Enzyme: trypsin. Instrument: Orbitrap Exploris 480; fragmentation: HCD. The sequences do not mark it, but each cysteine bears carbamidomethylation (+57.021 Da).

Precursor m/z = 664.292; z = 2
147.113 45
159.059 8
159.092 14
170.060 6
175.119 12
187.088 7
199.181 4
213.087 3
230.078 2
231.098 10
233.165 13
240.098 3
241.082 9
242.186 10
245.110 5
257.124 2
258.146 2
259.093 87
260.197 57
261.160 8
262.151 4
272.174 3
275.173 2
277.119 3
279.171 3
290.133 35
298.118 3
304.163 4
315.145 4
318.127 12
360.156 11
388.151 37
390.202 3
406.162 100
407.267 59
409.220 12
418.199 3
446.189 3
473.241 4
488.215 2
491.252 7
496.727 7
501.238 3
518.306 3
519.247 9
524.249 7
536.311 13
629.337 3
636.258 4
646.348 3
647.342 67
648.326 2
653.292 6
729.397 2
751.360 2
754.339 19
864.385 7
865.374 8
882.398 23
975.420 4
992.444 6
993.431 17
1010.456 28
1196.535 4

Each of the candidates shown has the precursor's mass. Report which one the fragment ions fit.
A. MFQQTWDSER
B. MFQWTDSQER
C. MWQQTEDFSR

Candidate C: MWQQTEDFSR. b and y ions matched: 3 for A, 4 for B and 11 for C.

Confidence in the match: almost certain
Assigned peaks: 175.119 = y1, 262.151 = y2, 409.220 = y3, 524.249 = y4, 653.292 = y5, 754.339 = y6, 882.398 = y7, 1010.456 = y8, 1196.535 = y9, 318.127 = b2, 446.189 = b3, 636.258 = y5-NH3, 864.385 = y7-H2O, 865.374 = y7-NH3, 992.444 = y8-H2O, 993.431 = y8-NH3, 496.727 = y8-H2O++, 290.133 = a2, 159.092 = immonium W